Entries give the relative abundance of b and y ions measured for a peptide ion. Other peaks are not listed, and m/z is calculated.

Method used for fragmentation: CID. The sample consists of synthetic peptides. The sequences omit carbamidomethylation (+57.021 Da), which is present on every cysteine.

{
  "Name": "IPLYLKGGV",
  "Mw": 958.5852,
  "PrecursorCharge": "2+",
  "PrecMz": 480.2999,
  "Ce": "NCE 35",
  "ions": [[211.144, 80, "b2"], [324.228, 30, "b3"], [360.224, 20, "y4"], [375.231, 30, "y7²⁺"], [421.760, 20, "b8²⁺"], [423.758, 999, "y8²⁺"], [473.308, 80, "y5"], [636.372, 130, "y6"], [728.471, 10, "b6"], [749.456, 200, "y7"], [846.508, 70, "y8"]]
}

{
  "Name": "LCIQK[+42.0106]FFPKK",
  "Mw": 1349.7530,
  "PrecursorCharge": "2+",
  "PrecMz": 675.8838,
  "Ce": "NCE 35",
  "ions": [[274.122, 360, "b2"], [275.208, 100, "y2"], [372.261, 719, "y3"], [387.206, 100, "b3"], [482.784, 60, "y7²⁺"], [515.265, 50, "b4"], [519.329, 529, "y4"], [539.326, 280, "y8²⁺"], [602.831, 20, "b9²⁺"], [619.342, 649, "y9²⁺"], [666.397, 779, "y5"], [685.370, 70, "b5"], [832.439, 400, "b6"], [836.503, 519, "y6"], [964.561, 639, "y7"], [979.507, 649, "b7"], [1076.560, 80, "b8"], [1077.646, 999, "y8"], [1204.655, 100, "b9"], [1237.676, 20, "y9"]]
}

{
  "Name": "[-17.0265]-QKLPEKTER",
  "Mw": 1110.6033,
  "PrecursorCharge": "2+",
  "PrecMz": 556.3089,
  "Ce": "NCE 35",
  "ions": [[175.119, 60, "y1"], [240.134, 70, "b2"], [304.162, 30, "y2"], [353.218, 320, "b3"], [354.208, 50, "b6²⁺"], [380.203, 190, "y6²⁺"], [405.209, 130, "y3"], [436.745, 200, "y7²⁺"], [450.271, 20, "b4"], [533.304, 210, "y4"], [579.314, 60, "b5"], [662.347, 70, "y5"], [707.409, 50, "b6"], [759.400, 999, "y6"], [808.456, 20, "b7"], [872.484, 70, "y7"], [937.499, 120, "b8"]]
}